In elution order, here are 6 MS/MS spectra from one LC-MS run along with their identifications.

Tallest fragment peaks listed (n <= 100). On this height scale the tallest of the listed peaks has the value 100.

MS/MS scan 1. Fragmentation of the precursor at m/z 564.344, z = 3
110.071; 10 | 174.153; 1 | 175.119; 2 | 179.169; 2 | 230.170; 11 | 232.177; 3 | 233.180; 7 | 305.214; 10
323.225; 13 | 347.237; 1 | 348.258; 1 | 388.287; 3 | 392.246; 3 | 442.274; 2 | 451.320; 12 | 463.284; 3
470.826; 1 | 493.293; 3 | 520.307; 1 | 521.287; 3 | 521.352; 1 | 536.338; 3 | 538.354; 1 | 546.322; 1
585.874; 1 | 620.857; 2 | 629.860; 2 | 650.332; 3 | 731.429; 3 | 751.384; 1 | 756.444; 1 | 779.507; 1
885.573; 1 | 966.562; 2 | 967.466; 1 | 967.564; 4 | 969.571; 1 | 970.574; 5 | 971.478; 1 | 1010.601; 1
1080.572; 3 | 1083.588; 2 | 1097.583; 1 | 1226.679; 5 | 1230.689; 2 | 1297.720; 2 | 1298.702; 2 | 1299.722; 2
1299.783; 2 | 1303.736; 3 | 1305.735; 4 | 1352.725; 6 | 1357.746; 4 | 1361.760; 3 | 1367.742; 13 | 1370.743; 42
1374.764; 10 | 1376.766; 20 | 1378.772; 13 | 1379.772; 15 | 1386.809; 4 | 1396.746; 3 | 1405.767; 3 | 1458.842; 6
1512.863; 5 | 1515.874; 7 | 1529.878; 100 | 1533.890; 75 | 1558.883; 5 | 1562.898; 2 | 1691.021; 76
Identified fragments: 451.320 is y1 +K[+304.2071], 470.826 is y3^2 +GK[+304.2071], 521.352 is y4^2 +T, 585.874 is y5^2 +E, 1299.783 is y6 +E, 392.246 is b1 +[+304.2071]-S, 521.287 is b2 +E, 650.332 is b3 +E, 751.384 is b4 +T, 620.857 is b6^2 +GK[+304.2071], 493.293 is a2, 1691.021 is p, 305.214 is tag ion
Top candidate: [+304.2071]-SEETGK[+304.2071]K[+304.2071], 90%
Chemical formula: C55[13C]21H130N12[15N]6O23
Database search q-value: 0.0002
Species: Rattus norvegicus

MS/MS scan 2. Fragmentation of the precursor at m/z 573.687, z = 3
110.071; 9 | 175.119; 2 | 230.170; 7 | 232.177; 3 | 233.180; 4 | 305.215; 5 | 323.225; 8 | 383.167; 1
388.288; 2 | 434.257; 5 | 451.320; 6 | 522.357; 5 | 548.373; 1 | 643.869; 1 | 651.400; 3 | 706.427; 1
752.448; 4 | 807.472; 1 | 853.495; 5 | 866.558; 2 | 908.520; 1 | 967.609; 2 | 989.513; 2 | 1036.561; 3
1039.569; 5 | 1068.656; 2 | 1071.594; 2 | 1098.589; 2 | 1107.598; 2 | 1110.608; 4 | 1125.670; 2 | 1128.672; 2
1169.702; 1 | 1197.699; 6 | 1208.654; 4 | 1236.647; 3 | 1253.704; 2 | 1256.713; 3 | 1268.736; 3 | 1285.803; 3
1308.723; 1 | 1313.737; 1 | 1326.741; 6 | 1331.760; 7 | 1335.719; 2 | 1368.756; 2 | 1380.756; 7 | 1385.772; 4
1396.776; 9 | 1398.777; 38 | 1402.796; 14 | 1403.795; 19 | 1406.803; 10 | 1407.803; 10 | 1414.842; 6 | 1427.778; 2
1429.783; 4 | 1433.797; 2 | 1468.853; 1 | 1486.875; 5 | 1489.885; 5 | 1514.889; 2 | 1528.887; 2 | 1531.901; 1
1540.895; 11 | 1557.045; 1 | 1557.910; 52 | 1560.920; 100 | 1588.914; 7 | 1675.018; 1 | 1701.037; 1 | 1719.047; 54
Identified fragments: 451.320 is y1 +K[+304.2071], 522.357 is y2 +A, 651.400 is y3 +E, 752.448 is y4 +T, 853.495 is y5 +T, 1285.803 is y6 +K[+304.2071], 434.257 is b1 +[+304.2071]-E, 866.558 is b2 +K[+304.2071], 967.609 is b3 +T, 1068.656 is b4 +T, 1197.699 is b5 +E, 1268.736 is b6 +A, 1169.702 is a5, 1719.047 is p, 305.215 is tag ion
Top candidate: [+304.2071]-EK[+304.2071]TTEAK[+304.2071], 90%
Chemical formula: C57[13C]21H134N12[15N]6O23
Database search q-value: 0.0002
Species: Rattus norvegicus

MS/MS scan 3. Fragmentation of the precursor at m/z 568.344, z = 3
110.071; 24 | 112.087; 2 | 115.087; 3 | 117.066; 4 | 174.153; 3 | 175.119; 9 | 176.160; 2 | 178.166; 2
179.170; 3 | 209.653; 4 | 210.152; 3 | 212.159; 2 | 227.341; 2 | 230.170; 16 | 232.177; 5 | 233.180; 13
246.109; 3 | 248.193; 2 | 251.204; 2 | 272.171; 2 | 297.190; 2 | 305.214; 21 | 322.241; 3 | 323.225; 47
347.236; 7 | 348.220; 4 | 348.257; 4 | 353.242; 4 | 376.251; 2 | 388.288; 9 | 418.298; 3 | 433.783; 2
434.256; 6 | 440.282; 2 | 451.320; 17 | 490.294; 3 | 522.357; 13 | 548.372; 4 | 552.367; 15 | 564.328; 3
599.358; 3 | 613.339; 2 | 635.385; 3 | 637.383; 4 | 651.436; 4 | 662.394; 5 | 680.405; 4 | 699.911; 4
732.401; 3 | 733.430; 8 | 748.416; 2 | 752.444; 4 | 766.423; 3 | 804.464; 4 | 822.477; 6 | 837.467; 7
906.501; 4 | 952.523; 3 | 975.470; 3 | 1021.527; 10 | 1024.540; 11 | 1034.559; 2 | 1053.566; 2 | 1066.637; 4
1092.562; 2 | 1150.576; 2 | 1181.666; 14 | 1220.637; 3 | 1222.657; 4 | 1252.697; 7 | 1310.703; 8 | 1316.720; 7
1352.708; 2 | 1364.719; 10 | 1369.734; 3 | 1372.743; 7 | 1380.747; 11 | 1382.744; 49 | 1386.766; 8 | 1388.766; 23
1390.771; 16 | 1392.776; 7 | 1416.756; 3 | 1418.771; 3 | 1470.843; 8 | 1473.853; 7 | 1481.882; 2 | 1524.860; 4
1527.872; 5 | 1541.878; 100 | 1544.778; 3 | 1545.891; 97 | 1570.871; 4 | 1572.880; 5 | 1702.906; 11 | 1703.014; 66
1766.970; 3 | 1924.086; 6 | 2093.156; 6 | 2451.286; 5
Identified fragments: 451.320 is y1 +K[+304.2071], 522.357 is y2 +A, 637.383 is y3 +D, 766.423 is y4 +E, 837.467 is y5 +A, 635.385 is y6^2 +K[+304.2071], 434.256 is b1 +[+304.2071]-E, 433.783 is b2^2 +K[+304.2071], 1066.637 is b4 +AE, 1181.666 is b5 +D, 1252.697 is b6 +A, 748.416 is y4-H2O, 1703.014 is p, 305.214 is tag ion
Top candidate: [+304.2071]-EK[+304.2071]AEDAK[+304.2071], 90%
Chemical formula: C56[13C]21H130N12[15N]6O23
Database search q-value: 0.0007
Species: Rattus norvegicus

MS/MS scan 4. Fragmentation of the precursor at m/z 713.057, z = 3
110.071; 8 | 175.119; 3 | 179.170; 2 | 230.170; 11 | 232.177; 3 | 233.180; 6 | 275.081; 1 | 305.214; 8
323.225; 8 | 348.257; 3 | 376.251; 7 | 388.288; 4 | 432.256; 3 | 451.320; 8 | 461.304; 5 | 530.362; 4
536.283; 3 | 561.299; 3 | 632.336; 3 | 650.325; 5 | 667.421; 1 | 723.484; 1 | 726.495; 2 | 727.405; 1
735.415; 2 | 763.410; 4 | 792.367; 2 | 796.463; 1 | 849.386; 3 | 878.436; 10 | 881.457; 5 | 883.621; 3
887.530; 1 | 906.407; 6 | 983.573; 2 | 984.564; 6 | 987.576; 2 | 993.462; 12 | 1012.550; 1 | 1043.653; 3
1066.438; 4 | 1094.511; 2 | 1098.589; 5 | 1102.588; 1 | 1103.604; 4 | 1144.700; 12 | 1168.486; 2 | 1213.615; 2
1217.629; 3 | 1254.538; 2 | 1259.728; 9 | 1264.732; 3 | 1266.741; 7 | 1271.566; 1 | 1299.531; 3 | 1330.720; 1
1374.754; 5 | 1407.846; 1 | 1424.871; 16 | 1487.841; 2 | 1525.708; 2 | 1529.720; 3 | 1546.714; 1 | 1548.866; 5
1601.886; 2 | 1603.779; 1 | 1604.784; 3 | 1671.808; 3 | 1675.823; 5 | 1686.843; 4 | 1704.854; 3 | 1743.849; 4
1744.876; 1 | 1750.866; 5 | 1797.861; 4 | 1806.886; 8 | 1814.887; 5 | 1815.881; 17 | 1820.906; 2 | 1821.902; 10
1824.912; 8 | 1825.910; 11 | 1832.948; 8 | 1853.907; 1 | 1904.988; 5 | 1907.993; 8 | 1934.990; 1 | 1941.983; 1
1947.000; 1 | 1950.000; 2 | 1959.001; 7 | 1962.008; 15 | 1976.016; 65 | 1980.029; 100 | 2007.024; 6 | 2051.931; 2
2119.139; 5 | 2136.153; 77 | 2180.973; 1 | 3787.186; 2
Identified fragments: 451.320 is y1 +K[+304.2071], 883.621 is y2 +K[+304.2071], 1043.653 is y3 +C[+57.0215], 1144.700 is y4 +T, 1259.728 is y5 +D, 1374.754 is y6 +D, 1487.841 is y7 +L, 1601.886 is y8 +N, 881.457 is y9^2 +C[+57.0215], 376.251 is b1 +[+304.2071]-A, 536.283 is b2 +C[+57.0215], 650.325 is b3 +N, 763.410 is b4 +L, 878.436 is b5 +D, 993.462 is b6 +D, 1094.511 is b7 +T, 1254.538 is b8 +C[+57.0215], 1686.843 is b9 +K[+304.2071], 735.415 is y7-H2O^2, 1744.876 is y9-NH3, 348.257 is a1, 305.214 is tag ion
Top candidate: [+304.2071]-AC[+57.0215]NLDDTC[+57.0215]K[+304.2071]K[+304.2071], 99%
Chemical formula: C71[13C]21H156N18[15N]6O28S2
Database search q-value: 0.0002
Species: Rattus norvegicus

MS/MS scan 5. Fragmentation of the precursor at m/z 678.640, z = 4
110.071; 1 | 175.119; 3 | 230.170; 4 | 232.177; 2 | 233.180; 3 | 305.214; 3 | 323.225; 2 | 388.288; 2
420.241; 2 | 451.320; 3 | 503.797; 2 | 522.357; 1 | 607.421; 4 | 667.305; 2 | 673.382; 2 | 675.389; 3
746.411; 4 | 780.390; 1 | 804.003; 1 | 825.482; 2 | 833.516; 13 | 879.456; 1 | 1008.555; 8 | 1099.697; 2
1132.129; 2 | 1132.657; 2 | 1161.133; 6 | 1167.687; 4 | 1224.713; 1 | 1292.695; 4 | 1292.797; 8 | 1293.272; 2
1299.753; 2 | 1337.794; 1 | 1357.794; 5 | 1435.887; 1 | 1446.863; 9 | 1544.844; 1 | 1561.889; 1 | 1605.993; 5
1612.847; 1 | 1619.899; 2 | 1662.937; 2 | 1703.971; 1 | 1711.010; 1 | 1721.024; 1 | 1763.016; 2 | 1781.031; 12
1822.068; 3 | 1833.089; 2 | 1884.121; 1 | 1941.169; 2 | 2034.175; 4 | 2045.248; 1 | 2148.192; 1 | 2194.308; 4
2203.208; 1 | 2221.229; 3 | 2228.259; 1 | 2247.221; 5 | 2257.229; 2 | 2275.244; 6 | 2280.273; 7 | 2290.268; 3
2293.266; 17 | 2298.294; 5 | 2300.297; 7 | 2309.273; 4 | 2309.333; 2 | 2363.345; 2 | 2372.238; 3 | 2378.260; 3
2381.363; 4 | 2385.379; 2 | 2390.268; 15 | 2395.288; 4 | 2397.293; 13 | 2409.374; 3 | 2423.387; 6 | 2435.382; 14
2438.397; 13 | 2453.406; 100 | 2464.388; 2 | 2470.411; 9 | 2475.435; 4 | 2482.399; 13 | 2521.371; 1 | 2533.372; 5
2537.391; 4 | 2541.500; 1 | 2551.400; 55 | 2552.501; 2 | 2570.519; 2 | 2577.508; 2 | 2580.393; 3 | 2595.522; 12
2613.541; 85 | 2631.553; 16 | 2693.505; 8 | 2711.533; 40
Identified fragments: 451.320 is y1 +K[+304.2071], 1099.697 is y4 +K[+304.2071]ES, 1833.089 is y8, 2045.248 is y10 +LV, 667.305 is b3 +[+304.2071]-SC[+57.0215]D, 780.390 is b4 +L, 879.456 is b5 +V, 1612.847 is b9, 2711.533 is p, 305.214 is tag ion
Top candidate: [+304.2071]-SC[+57.0215]DLVGEK[+304.2071]DK[+304.2071]ESK[+304.2071], 90%
Chemical formula: C92[13C]28H203N21[15N]8O37S
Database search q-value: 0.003
Species: Rattus norvegicus

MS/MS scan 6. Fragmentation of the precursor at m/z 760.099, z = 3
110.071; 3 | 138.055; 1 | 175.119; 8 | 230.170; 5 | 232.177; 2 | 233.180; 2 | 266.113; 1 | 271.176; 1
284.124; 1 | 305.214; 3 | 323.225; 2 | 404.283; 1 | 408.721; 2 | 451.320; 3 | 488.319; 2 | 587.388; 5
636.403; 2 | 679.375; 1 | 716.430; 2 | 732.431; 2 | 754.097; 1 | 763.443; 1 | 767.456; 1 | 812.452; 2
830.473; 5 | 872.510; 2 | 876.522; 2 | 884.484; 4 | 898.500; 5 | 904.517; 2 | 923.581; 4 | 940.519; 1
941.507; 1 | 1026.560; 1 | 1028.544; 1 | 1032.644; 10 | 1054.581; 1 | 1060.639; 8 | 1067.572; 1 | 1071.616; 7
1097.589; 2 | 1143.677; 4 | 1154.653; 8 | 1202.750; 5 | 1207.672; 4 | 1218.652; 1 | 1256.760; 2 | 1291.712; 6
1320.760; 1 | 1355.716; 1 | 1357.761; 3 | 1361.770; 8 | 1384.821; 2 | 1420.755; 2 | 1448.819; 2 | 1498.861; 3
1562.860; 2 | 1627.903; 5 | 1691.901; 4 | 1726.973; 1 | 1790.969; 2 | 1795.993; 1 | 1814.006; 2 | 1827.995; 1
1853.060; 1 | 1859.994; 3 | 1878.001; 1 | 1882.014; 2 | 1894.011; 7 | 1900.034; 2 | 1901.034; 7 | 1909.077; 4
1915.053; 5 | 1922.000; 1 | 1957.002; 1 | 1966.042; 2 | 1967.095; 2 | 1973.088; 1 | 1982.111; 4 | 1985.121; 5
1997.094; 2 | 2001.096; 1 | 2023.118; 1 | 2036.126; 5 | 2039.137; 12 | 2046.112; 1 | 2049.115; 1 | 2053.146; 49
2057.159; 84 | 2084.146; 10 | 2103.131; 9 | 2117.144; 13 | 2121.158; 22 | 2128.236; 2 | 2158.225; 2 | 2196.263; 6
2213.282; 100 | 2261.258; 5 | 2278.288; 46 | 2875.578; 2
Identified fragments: 175.119 is y1 +R, 488.319 is y4 +SIL, 587.388 is y5 +V, 716.430 is y6 +E, 830.473 is y7 +N, 1071.616 is y9 +IQ, 1218.652 is y10 +M[+15.9949], 1355.716 is y11 +H, 923.581 is b3 +[+304.2071]-GK[+304.2071]E, 1060.639 is b4 +H, 1207.672 is b5 +M[+15.9949], 1320.760 is b6 +I, 1448.819 is b7 +Q, 1562.860 is b8 +N, 1691.901 is b9 +E, 1790.969 is b10 +V, 1878.001 is b11 +S, 271.176 is y2-NH3, 940.519 is y8-H2O, 941.507 is y8-NH3, 1054.581 is y9-NH3, 1154.653 is y10-CH4SO, 1291.712 is y11-CH4SO, 1420.755 is y12-CH4SO, 1853.060 is y13-CH4SO, 1900.034 is y13-NH3, 1143.677 is b5-CH4SO, 1256.760 is b6-CH4SO, 1384.821 is b7-CH4SO, 1498.861 is b8-CH4SO, 1627.903 is b9-CH4SO, 1726.973 is b10-CH4SO, 1814.006 is b11-CH4SO, 1859.994 is b11-H2O, 1973.088 is b12-H2O, 1032.644 is a4, 754.097 is p-H2O^3, 2278.288 is p, 110.071 is imm. H, 305.214 is tag ion
Top candidate: [+304.2071]-GK[+304.2071]EHM[+15.9949]IQNEVSILR, 90%
Chemical formula: C86[13C]14H170N24[15N]4O29S
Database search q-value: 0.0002
Species: Rattus norvegicus

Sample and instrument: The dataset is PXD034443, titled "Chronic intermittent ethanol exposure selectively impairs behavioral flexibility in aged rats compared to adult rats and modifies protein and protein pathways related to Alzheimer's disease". The biological source of the sample is Rattus norvegicus. The sample: material: hippocampus; time: aged (70 weeks old at start); tmt mix: ethanol gavage and water gavage rats; fraction: 4. Protease: trypsin. The peptides were measured on Q Exactive HF.